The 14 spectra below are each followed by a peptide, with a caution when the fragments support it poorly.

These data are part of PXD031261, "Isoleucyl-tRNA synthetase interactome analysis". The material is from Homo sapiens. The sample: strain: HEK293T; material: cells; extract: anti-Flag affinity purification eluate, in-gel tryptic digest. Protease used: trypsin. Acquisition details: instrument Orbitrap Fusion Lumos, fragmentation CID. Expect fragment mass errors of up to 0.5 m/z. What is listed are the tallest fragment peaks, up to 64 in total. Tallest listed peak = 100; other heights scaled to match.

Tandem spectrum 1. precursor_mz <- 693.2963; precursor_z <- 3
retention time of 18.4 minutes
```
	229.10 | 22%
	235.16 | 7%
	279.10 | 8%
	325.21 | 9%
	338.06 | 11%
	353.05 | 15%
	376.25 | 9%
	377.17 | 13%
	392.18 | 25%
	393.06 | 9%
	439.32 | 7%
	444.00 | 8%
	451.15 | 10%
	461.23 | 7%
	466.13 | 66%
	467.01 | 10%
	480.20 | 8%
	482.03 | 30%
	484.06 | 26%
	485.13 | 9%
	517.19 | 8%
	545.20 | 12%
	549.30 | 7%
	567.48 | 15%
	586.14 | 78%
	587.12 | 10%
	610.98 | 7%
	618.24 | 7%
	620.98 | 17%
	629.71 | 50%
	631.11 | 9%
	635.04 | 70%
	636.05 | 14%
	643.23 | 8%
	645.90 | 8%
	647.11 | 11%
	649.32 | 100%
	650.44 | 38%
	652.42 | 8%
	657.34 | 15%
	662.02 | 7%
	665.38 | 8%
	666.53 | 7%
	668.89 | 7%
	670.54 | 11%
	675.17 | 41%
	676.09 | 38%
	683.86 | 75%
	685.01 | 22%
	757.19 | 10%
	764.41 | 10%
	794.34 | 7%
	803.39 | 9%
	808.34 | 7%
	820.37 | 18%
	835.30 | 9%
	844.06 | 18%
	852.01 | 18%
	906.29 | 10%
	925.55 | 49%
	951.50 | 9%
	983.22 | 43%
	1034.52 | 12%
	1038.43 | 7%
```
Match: IDM(+31.99)SSNNGC(+57.02)M(+15.99)RDPTLYR - good, 90%
Mods: dioxidation on M3, carbamidomethylation on C9 and oxidation on M10; Elemental formula: C81H132N26O32S3; Explained intensity: 29%; Bond coverage: 8 of 16; Protein's organism: Homo sapiens
Marked peaks: 338.06 [y2], 649.32 [y5], 325.21 [y5²⁺], 764.41 [y6], 643.23 [y10²⁺], 757.19 [y12²⁺], 844.06 [y14²⁺], 925.55 [y15²⁺], 983.22 [y16²⁺], 229.10 [b2], 392.18 [b3], 794.34 [b7], 451.15 [y3 or a4], 393.06 [b3 iso1], 650.44 [y5 iso1]

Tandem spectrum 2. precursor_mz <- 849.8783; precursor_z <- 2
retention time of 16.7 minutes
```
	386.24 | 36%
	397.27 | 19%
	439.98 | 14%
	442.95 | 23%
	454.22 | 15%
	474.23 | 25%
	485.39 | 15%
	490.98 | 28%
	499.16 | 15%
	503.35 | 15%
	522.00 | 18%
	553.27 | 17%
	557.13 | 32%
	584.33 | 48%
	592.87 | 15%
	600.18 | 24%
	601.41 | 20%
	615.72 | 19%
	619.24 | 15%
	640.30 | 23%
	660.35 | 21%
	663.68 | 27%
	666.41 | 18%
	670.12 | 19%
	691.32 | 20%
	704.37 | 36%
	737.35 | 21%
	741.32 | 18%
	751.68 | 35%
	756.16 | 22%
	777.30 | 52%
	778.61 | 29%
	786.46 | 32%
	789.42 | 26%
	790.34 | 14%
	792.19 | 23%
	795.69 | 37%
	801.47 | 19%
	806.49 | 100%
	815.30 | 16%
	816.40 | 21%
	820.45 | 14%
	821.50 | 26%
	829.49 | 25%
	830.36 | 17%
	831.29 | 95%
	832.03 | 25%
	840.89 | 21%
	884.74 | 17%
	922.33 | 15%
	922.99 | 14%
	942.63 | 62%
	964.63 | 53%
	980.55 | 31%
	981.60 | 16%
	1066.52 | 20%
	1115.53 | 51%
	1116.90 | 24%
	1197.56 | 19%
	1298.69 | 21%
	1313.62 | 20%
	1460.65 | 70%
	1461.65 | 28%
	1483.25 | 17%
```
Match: THM(+15.99)VVANTM(+31.99)EDFQK - good, 85%; or other - speculative, 15%
Mods: oxidation on M3 and dioxidation on M9; Elemental formula: C70H111N19O26S2; Explained intensity: 21%; Bond coverage: 6 of 13; Protein's organism: Homo sapiens
Marked peaks: 666.41 [y5], 829.49 [y6], 1115.53 [y9], 1313.62 [y11], 1460.65 [y12], 386.24 [b3], 485.39 [b4], 584.33 [b5], 1197.56 [y10-NH3], 840.89 [p-H2O²⁺], 830.36 [y6 iso1], 1461.65 [y12 iso1]

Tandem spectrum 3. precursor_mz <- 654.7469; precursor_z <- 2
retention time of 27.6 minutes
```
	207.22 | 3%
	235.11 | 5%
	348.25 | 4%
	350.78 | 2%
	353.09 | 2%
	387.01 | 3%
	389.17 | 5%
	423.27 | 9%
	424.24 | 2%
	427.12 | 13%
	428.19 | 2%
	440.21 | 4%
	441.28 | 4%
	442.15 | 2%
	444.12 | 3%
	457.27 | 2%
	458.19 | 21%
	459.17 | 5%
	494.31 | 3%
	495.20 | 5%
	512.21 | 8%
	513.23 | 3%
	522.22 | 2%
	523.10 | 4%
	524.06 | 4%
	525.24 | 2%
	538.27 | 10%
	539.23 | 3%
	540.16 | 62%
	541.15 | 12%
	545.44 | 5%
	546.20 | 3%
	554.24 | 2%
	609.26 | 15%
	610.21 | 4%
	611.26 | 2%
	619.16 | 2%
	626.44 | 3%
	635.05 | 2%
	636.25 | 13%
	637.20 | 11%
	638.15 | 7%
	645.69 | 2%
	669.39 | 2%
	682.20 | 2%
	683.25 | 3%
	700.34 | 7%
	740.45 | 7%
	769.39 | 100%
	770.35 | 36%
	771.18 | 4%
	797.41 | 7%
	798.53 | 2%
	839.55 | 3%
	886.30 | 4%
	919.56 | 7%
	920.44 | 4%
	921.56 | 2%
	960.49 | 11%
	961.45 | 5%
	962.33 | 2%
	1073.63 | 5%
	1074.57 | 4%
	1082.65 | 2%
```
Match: QM(+15.99)C(+47.98)IC(+57.02)ADFEK - good, 90%
Mods: oxidation on M2, trioxidation on C3 and carbamidomethylation on C5; Elemental formula: C51H81N13O21S3; Explained intensity: 60%; Bond coverage: 5 of 9; Protein's organism: Homo sapiens
Marked peaks: 423.27 [y3], 538.27 [y4], 609.26 [y5], 769.39 [y6], 427.12 [b3], 540.16 [b4], 700.34 [b5], 886.30 [b7], 522.22 [b4-H2O], 523.10 [b4-NH3], 682.20 [b5-H2O], 683.25 [b5-NH3], 512.21 [a4], 424.24 [y3 iso1], 428.19 [b3 iso1], 539.23 [y4 iso1], 541.15 [b4 iso1], 610.21 [y5 iso1], 770.35 [y6 iso1]

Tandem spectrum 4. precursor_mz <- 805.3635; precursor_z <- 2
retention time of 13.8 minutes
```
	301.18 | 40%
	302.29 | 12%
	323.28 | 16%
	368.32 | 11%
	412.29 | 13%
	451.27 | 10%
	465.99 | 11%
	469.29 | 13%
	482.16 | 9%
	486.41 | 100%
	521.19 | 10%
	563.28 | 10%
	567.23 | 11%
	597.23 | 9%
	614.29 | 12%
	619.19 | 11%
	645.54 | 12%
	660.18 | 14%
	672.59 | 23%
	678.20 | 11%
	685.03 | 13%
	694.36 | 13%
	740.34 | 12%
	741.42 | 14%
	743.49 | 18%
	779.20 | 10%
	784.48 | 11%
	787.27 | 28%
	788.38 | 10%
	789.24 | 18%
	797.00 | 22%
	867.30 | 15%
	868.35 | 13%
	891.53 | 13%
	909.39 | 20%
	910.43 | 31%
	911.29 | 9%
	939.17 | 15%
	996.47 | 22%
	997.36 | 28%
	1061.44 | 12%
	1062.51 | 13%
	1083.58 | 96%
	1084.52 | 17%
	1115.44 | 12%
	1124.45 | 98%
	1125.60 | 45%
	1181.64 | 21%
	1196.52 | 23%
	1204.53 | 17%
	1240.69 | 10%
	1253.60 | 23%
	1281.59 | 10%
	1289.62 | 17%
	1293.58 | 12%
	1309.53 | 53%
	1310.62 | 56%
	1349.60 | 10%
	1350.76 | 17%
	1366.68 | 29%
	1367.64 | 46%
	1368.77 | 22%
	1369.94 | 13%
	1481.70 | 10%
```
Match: unassigned

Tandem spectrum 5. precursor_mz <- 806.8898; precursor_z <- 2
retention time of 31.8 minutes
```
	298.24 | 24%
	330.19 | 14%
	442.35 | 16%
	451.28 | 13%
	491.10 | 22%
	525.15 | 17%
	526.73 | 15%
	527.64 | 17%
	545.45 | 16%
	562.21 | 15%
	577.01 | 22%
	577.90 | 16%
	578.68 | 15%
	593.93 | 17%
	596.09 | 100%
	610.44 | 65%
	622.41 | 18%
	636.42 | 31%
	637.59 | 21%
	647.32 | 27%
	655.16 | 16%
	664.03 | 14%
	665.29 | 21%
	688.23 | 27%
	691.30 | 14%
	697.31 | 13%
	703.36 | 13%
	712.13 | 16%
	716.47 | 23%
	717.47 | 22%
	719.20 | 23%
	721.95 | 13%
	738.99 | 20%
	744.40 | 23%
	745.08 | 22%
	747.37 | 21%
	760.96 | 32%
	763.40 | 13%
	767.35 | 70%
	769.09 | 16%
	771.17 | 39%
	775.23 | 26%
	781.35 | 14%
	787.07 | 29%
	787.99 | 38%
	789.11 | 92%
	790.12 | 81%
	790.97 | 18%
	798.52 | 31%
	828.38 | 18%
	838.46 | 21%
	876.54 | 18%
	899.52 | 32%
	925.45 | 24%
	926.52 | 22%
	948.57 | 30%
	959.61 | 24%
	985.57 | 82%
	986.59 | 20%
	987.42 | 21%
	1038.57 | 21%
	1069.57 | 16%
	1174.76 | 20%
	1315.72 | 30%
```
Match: AVSSTELSALENIC(+47.98)K - fair, 75%; or other - speculative, 25%
Marked peaks: 298.24 [y2], 525.15 [y4], 767.35 [y6], 838.46 [y7], 925.45 [y8], 1038.57 [y9], 721.95 [y13²⁺], 688.23 [b7], 775.23 [b8], 959.61 [b10], 1315.72 [b13], 828.38 [b9-H2O]

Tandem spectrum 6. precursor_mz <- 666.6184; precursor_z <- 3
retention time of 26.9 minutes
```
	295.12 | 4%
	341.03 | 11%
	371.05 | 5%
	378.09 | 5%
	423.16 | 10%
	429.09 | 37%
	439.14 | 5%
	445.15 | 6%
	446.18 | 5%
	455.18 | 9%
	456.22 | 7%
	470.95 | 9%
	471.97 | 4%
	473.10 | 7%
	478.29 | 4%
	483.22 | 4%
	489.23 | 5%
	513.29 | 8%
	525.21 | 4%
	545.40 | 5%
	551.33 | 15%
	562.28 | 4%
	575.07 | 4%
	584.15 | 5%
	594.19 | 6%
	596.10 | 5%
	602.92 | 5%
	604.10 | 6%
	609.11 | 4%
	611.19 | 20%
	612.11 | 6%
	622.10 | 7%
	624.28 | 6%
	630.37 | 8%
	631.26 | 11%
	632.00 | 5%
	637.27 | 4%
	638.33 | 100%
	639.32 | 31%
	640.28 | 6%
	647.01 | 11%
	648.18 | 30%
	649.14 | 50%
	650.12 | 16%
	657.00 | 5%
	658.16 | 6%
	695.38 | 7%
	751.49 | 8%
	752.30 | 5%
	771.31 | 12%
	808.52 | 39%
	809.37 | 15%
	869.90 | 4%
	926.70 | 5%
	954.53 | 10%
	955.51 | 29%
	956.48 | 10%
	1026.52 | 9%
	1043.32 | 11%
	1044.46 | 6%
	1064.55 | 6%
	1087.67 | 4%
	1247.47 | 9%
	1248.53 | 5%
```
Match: FGDYQC(+57.02)NSAM(+15.99)GISQM(+31.99)LK - good, 90%
Mods: carbamidomethylation on C6, oxidation on M10 and dioxidation on M15; Elemental formula: C82H128N22O30S3; Explained intensity: 50%; Bond coverage: 11 of 16; Protein's organism: Homo sapiens
Marked peaks: 423.16 [y3], 551.33 [y4], 638.33 [y5], 751.49 [y6], 808.52 [y7], 955.51 [y8], 1026.52 [y9], 483.22 [b4], 611.19 [b5], 771.31 [b6], 1043.32 [b9], 1247.47 [b11], 624.28 [b11²⁺], 869.90 [b15²⁺], 594.19 [b5-NH3], 455.18 [a4], 612.11 [b5 iso1], 639.32 [y5 iso1], 809.37 [y7 iso1], 956.48 [y8 iso1], 1044.46 [b9 iso1], 1248.53 [b11 iso1]

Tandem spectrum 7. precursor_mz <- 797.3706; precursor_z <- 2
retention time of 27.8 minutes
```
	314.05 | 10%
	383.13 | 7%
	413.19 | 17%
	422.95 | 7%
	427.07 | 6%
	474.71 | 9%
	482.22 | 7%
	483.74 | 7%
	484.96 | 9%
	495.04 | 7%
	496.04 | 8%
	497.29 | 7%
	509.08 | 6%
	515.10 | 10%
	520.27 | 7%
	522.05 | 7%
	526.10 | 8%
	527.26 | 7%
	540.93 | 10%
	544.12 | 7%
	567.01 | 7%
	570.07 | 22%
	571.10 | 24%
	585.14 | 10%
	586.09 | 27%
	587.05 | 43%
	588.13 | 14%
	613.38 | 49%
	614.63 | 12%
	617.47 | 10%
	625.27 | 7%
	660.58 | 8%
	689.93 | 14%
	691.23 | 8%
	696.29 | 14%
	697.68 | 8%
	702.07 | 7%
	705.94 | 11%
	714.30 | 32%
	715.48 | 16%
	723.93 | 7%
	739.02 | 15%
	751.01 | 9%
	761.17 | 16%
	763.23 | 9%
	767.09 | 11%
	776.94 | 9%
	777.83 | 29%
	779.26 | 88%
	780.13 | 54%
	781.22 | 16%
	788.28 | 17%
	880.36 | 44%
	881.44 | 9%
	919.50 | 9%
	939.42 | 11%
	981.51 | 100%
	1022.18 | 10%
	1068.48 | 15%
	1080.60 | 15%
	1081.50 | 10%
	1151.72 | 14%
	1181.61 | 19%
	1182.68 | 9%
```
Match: ALEEGLTPQEIC(+47.98)DK - good, 85%; or other - speculative, 15%
Mods: trioxidation on C12; Elemental formula: C65H108N16O28S; Explained intensity: 38%; Bond coverage: 7 of 13; Protein's organism: Homo sapiens
Marked peaks: 413.19 [y3], 526.10 [y4], 880.36 [y7], 981.51 [y8], 1151.72 [y10], 314.05 [b3], 613.38 [b6], 714.30 [b7], 939.42 [b9], 1068.48 [b10], 1181.61 [b11], 509.08 [y4-NH3], 482.22 [b5-H2O], 696.29 [b7-H2O or y12-H2O²⁺], 788.28 [p-H2O²⁺], 715.48 [b7 iso1], 881.44 [y7 iso1], 1182.68 [b11 iso1]

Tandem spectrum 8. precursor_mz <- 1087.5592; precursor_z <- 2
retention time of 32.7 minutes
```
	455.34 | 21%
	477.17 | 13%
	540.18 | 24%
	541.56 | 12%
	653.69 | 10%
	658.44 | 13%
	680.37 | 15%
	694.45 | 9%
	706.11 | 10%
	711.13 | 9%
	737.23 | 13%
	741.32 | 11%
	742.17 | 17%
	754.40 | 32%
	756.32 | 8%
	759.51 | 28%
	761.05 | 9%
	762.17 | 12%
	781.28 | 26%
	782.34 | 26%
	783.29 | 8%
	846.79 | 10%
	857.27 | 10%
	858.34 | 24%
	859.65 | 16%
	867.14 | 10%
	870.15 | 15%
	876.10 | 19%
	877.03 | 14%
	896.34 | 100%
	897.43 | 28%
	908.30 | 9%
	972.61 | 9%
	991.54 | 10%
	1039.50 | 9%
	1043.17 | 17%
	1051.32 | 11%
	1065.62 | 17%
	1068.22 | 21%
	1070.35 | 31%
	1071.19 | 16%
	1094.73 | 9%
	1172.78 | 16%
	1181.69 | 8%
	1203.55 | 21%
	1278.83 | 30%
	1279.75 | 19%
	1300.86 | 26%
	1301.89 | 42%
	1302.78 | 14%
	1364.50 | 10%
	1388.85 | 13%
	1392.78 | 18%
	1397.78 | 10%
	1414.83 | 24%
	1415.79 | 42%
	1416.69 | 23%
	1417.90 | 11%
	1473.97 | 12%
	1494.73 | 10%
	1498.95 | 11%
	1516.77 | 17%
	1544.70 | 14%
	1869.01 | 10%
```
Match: AAYPDLENPPLLVTPSQQAK with a sodium ion in place of a proton (+21.982 Da) (unlocalised) - good, 90%
Protein's organism: Homo sapiens
Marked peaks: 658.44 [y6], 759.51 [y7], 858.34 [y8], 1181.69 [y11], 1278.83 [y12], 1392.78 [y13], 1869.01 [y17], 540.18 [b5], 782.34 [b7], 896.34 [b8], 1203.55 [b11], 1415.79 [b13], 1516.77 [b14], 1397.78 [b13-H2O], 754.40 [a7], 783.29 [b7 iso1], 897.43 [b8 iso1], 1279.75 [y12 iso1], 1416.69 [b13 iso1]

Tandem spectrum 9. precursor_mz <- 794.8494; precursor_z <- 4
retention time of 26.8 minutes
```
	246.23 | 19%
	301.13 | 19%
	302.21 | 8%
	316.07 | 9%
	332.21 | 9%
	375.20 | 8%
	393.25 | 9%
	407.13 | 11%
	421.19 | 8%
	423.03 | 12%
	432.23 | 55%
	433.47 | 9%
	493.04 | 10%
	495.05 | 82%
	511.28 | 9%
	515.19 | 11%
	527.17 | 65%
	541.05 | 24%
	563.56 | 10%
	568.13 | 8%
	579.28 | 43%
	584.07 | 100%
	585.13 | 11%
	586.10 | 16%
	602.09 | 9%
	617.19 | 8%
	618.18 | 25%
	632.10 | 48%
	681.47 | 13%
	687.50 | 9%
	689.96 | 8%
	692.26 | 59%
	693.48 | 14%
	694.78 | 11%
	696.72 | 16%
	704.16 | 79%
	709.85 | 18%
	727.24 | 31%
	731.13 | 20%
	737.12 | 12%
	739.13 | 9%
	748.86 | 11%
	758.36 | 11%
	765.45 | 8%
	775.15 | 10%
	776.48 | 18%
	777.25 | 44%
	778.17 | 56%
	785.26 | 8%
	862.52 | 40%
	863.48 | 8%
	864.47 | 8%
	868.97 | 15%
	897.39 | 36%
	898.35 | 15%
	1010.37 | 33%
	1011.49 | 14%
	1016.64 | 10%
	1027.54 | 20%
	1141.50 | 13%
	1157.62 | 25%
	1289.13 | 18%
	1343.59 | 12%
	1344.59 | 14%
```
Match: unidentified

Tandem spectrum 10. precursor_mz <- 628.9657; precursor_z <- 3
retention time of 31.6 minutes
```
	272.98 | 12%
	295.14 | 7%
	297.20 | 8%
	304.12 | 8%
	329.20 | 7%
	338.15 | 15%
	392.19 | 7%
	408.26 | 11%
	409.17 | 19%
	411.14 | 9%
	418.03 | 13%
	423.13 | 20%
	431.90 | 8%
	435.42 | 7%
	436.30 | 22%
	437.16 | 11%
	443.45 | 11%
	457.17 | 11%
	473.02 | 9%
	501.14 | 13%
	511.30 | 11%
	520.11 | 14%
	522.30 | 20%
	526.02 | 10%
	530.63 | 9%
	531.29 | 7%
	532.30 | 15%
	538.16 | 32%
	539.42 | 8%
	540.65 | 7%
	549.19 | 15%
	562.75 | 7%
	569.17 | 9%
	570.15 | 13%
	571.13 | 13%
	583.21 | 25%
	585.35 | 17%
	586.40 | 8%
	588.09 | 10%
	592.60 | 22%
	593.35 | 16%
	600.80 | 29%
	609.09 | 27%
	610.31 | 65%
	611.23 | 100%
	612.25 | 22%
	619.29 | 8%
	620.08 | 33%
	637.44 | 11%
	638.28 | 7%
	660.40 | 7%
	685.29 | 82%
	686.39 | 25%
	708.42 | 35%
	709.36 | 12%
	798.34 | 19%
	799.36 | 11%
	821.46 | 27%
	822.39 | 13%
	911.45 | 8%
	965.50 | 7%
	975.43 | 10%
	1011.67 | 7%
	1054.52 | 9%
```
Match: DRPM(+15.99)EESLLLFEAM(+31.99)R - tentative, 40%; or other - tentative, 60%
Marked peaks: 338.15 [y2], 409.17 [y3], 538.16 [y4], 685.29 [y5], 798.34 [y6], 911.45 [y7], 600.80 [b10²⁺], 392.19 [y3-NH3], 686.39 [y5 iso1], 799.36 [y6 iso1]

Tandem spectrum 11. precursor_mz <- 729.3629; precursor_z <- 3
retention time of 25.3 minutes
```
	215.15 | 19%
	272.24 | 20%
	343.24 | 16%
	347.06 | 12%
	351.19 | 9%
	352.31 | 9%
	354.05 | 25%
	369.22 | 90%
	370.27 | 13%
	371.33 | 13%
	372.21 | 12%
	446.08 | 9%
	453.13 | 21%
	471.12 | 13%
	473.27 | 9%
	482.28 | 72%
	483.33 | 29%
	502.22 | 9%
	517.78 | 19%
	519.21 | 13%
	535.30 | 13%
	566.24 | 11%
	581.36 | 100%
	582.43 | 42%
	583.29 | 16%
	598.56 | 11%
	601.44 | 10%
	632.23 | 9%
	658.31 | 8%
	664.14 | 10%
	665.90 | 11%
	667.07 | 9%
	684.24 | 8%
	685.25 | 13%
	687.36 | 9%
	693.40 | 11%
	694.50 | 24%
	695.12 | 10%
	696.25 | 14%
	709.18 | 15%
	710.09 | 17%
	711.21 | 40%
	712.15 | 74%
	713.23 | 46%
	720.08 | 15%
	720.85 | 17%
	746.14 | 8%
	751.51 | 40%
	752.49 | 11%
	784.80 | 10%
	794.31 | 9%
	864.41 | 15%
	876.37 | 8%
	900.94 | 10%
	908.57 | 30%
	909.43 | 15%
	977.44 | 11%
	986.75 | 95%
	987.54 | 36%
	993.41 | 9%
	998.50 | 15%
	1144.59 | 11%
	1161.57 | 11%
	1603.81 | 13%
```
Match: TIGVM(+15.99)TM(+31.99)VHGDNMGLVLPPR - fair, 65%; or TIGVMTM(+15.99)VHGDNM(+31.99)GLVLPPR - speculative, 15%; or TIGVM(+15.99)TMVHGDNM(+31.99)GLVLPPR - speculative, 10%; or other - speculative, 10%
Protein's organism: Homo sapiens
Marked peaks (top candidate): 369.22 [y3], 482.28 [y4], 581.36 [y5], 694.50 [y6], 751.51 [y7], 784.80 [y14²⁺], 908.57 [y16²⁺], 986.75 [y18²⁺], 658.31 [y18³⁺], 215.15 [b2], 351.19 [y3-H2O], 977.44 [y18-H2O²⁺], 794.31 [b15-H2O²⁺], 343.24 [a4], 272.24 [y2 or b3], 370.27 [y3 iso1], 483.33 [y4 iso1], 582.43 [y5 iso1], 752.49 [y7 iso1]

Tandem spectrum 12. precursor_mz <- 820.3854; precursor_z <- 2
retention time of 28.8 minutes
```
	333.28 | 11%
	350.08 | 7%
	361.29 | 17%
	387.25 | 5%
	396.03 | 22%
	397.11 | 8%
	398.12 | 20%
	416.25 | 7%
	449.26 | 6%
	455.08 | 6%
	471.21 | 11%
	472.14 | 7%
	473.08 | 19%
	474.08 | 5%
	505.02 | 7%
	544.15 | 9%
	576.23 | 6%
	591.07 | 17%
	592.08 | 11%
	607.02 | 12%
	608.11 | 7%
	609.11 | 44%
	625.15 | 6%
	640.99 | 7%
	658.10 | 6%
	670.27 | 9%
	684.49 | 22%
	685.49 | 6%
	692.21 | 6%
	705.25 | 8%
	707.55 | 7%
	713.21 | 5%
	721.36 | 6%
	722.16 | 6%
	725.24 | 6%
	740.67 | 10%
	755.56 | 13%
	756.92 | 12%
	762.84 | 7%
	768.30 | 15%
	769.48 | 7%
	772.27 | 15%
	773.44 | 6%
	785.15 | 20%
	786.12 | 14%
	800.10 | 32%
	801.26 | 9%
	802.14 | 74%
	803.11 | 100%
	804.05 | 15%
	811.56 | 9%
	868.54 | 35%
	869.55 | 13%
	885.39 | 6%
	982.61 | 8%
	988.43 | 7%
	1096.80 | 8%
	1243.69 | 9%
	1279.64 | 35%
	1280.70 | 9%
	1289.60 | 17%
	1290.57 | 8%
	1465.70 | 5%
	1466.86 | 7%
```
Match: RGFPPEAINNFC(+47.98)AR - good, 85%; or other - speculative, 15%
Mods: trioxidation on C12; Elemental formula: C70H106N22O22S; Explained intensity: 26%; Bond coverage: 7 of 13; Protein's organism: Homo sapiens
Marked peaks: 544.15 [y4], 772.27 [y6], 885.39 [y7], 1279.64 [y11], 361.29 [b3], 684.49 [b6], 755.56 [b7], 868.54 [b8], 982.61 [b9], 1096.80 [b10], 1243.69 [b11], 333.28 [a3], 811.56 [p-H2O²⁺], 685.49 [b6 iso1], 773.44 [y6 iso1], 869.55 [b8 iso1], 1280.70 [y11 iso1]

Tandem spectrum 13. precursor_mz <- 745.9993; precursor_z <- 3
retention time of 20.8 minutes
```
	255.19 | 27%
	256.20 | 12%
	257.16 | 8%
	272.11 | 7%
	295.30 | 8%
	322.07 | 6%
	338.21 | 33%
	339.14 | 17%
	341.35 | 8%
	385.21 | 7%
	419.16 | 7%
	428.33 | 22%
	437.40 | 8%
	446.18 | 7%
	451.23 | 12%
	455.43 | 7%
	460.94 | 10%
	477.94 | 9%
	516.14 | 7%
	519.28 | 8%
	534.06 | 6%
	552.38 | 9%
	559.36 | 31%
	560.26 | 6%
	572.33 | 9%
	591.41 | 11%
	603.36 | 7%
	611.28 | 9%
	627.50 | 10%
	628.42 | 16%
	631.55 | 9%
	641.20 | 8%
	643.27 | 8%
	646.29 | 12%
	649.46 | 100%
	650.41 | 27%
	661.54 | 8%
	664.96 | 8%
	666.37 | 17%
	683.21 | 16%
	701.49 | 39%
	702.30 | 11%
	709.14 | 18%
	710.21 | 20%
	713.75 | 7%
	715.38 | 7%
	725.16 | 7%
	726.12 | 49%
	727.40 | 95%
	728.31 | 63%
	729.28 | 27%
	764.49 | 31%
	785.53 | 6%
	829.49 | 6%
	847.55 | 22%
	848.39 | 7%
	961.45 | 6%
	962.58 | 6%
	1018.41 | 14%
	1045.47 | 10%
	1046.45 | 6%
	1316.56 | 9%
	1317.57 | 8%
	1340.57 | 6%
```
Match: AKIDMSSNNGC(+47.98)M(+15.99)RDPTLYR - good, 85%; or other - speculative, 15%
Mods: trioxidation on C11 and oxidation on M12; Elemental formula: C88H146N28O34S3; Explained intensity: 38%; Bond coverage: 11 of 18; Protein's organism: Homo sapiens
Marked peaks: 338.21 [y2], 451.23 [y3], 552.38 [y4], 649.46 [y5], 764.49 [y6], 460.94 [y7²⁺], 428.33 [b4], 559.36 [b5], 646.29 [b6], 847.55 [b8], 961.45 [b9], 1316.56 [b12], 295.30 [b3-H2O], 628.42 [b6-H2O], 715.38 [b7-H2O], 829.49 [b8-H2O], 785.53 [b14-H2O²⁺], 560.26 [b5 iso1], 650.41 [y5 iso1], 848.39 [b8 iso1], 1317.57 [b12 iso1]

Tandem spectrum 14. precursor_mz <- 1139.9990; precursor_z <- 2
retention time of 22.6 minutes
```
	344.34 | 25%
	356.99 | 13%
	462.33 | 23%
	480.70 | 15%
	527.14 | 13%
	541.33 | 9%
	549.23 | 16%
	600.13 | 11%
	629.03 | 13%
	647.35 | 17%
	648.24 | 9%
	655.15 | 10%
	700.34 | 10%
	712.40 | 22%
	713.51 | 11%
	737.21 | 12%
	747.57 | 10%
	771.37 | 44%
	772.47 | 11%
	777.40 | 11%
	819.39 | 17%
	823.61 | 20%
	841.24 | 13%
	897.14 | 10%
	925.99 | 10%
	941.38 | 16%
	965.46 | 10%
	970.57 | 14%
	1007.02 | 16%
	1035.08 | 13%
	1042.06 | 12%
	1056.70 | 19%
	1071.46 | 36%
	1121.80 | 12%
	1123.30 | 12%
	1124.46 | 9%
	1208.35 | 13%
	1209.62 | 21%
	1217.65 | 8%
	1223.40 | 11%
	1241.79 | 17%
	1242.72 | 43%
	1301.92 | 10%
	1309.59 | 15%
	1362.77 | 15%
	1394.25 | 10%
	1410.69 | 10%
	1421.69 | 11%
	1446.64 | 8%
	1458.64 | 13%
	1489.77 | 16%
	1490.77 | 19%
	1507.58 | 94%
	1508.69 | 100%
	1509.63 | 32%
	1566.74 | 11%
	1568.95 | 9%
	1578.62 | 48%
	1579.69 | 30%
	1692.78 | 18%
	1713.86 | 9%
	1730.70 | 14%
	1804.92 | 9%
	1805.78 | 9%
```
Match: DDIIENAPTTHTEEYSGEEK with an M+1 precursor - fair, 80%; or other - speculative, 20%
Marked peaks: 462.33 [y4], 549.23 [y5], 712.40 [y6], 841.24 [y7], 970.57 [y8], 1071.46 [y9], 1208.35 [y10], 1309.59 [y11], 1410.69 [y12], 1507.58 [y13], 1578.62 [y14], 1692.78 [y15], 344.34 [b3], 700.34 [b6], 771.37 [b7], 1566.74 [b14], 941.38 [a9], 713.51 [y6 iso1], 772.47 [b7 iso1], 1508.69 [y13 iso1], 1579.69 [y14 iso1]